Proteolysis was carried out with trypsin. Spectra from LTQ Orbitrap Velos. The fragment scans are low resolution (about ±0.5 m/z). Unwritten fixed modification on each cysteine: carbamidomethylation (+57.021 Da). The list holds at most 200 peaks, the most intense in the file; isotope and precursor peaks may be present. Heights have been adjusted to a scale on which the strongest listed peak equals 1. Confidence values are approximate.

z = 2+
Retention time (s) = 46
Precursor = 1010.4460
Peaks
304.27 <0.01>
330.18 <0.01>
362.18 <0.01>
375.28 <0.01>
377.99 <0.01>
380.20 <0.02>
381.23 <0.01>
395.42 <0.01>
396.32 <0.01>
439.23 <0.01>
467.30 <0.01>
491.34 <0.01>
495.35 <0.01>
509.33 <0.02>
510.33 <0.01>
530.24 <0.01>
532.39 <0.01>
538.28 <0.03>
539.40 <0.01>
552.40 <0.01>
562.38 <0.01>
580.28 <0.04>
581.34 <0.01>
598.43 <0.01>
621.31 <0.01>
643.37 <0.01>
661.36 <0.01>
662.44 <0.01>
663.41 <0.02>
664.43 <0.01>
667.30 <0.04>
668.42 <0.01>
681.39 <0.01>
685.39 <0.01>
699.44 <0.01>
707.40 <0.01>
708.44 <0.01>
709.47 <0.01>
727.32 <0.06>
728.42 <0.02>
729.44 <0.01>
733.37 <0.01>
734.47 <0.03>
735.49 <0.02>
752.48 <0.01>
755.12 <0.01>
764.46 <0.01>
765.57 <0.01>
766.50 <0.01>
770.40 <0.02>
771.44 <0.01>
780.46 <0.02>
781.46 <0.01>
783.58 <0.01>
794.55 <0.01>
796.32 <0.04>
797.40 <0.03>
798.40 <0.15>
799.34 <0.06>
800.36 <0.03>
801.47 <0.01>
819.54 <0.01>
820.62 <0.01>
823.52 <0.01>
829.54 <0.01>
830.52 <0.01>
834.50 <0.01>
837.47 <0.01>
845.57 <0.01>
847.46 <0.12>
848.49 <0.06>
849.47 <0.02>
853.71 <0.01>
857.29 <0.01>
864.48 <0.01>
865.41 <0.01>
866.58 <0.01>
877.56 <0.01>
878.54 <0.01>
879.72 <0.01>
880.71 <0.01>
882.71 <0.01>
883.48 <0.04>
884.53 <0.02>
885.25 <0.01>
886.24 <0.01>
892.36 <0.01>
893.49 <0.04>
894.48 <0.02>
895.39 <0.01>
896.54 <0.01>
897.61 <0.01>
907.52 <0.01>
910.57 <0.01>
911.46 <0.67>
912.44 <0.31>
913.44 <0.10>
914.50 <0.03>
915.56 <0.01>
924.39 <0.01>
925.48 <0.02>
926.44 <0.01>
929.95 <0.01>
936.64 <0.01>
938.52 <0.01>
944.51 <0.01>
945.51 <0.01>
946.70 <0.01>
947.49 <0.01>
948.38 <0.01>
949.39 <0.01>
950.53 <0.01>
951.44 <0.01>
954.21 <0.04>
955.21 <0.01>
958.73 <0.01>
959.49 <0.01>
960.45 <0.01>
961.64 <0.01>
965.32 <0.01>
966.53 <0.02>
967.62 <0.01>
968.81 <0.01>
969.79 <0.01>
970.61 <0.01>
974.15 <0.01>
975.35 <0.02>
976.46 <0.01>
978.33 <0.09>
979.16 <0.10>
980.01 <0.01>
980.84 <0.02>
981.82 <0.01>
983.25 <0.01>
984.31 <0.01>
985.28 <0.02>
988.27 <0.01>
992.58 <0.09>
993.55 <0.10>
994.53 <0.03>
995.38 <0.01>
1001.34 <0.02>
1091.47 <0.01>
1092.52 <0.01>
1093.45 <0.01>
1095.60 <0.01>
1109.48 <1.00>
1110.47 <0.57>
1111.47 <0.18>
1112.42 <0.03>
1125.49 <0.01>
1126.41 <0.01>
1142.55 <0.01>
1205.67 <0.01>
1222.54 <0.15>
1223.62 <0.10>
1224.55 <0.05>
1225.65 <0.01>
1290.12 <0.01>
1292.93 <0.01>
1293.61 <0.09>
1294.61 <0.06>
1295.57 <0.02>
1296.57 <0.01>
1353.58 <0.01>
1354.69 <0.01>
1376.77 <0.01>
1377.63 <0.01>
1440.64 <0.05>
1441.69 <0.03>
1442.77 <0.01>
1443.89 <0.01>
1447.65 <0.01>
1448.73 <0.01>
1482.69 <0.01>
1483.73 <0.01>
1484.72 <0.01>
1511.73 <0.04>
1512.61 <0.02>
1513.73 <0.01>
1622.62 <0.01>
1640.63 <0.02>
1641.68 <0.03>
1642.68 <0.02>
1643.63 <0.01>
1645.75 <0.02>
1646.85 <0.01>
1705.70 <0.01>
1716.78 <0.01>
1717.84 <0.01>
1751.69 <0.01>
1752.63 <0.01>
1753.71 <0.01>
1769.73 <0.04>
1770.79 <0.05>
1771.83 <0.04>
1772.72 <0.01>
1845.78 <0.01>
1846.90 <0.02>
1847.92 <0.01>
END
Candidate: LHEEAM[+15.9949]ALPSEEEYAER
Confidence: 0.98
Modifications: oxidation on M6
Molecular formula: C85H130N22O33S
Theoretical neutral mass: 2018.8891 Da
Backbone bonds with an ion: 11 of 16
Residues the ladder does not order: P9-E11, Y14-R17
Matched peaks:
ion	m/z
b3	380.20
b3 M+1	381.23
b4	509.33
b4 M+1	510.33
y4	538.28
y4 M+1	539.40
b5	580.28
b5 M+1	581.34
y5	667.30
y5 M+1	668.42
b6	727.32
b6 M+1	728.42
y6	796.32
y6 M+1	797.40
b7	798.40
b7 M+1	799.34
a8	883.48
b8-H2O	893.49
b8-H2O M+1	894.48
b8	911.46
b8 M+1	912.44
y16 2+	954.21
y9	1109.48
y9 M+1	1110.47
y10	1222.54
y10 M+1	1223.62
b11	1224.55
b11 M+1	1225.65
y11	1293.61
y11 M+1	1294.61
y12	1440.64
y12 M+1	1441.69
y13	1511.73
y13 M+1	1512.61
y14	1640.63
y14 M+1	1641.68
y15	1769.73
y15 M+1	1770.79